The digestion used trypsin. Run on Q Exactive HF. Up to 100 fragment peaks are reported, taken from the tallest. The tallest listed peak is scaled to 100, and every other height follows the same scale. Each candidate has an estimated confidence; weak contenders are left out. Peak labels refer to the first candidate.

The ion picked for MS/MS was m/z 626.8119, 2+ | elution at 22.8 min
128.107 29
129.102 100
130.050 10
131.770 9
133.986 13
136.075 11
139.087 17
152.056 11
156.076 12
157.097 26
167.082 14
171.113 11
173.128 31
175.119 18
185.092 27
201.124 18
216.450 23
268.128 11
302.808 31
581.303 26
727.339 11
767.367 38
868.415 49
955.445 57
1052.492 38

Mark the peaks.
  129.102 y(1)-H2O
  136.075 immonium Y
  157.097 int. PS-CO
  167.082 int. PS-H2O
  173.128 a(2)
  185.092 int. PS
  201.124 b(2)
  581.303 y(4)
  767.367 y(6)
  868.415 y(7)
  955.445 y(8)
  1052.492 y(9)

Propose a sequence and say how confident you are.
VTPSTGEYRDK
Confidence: very strong, 99%
Close rivals: -